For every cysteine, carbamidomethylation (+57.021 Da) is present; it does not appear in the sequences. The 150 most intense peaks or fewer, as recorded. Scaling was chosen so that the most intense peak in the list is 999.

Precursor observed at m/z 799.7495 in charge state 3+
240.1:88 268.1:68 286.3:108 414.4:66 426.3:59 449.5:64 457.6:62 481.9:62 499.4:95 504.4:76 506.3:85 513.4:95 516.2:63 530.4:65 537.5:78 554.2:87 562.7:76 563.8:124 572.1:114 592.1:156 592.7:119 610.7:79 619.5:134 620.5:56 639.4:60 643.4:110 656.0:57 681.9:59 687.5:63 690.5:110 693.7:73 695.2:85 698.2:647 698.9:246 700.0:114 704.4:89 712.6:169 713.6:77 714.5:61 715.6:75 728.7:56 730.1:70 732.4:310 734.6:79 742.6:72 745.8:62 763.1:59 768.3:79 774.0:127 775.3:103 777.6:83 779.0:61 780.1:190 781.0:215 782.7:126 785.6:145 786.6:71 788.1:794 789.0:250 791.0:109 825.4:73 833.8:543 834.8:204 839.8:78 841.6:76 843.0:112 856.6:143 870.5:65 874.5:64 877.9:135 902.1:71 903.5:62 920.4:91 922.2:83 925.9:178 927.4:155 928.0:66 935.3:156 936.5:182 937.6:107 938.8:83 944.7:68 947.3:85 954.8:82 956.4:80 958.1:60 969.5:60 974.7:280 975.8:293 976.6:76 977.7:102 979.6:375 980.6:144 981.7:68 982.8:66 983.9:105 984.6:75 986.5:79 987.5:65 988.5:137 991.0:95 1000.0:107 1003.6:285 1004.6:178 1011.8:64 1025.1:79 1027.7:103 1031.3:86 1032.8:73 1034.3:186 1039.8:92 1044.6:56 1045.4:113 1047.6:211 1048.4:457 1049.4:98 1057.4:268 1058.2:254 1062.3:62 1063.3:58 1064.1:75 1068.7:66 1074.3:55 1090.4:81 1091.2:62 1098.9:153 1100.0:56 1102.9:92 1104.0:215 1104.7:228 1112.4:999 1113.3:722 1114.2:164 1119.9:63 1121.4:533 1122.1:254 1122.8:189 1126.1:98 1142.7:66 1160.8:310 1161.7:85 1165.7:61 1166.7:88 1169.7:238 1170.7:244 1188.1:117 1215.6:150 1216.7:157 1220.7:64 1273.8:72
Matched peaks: 530.4 = y4, 643.4 = y5 +L, 974.7 = y8 +PYA, 1160.8 = y9 +W, 1273.8 = y10 +I, 833.8 = y14 2+, 983.9 = y17 2+ +GNE, 1057.4 = y18 2+ +F, 1121.4 = y19 2+ +Q, 732.4 = b6, 874.5 = b8 +AA, 619.5 = b11 2+ +E[Cation:Na]VI, 712.6 = b12 2+ +W, 1047.6 = b18 2+, 1112.4 = b19 2+ +E, 286.3 = y2-H2O, 1142.7 = y9-H2O, 856.6 = b8-H2O, 513.4 = b9 2+ or y4-NH3, 1161.7 = y9 isotope
Best candidate: RQFGNEAAEVIWPYALLLER with a sodium ion in place of a proton (+21.982 Da); the site is not settled (90%)
Protein: Uncharacterized protein (Tb10.6k15.3290, Q38AM5)

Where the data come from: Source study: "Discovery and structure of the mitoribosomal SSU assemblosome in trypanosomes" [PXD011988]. The sample under study is from Trypanosoma brucei brucei TREU927. Affinity-purified small subunit assembly intermediate of the Trypanosoma brucei mitochondrial ribosome was analysed by LC-MS/MS to inventory mitoribosomal proteins and maturation factors. The inventory supported a cryo-EM structure. No comparison groups are designed. Sample details: strain: TREU927; material: affinity-purified mitoribosomal small subunit assembly intermediate. Enzyme used for proteolysis: trypsin. The instrument used was LTQ Orbitrap Elite. Fragment masses are of low resolution, good to about 0.5 m/z.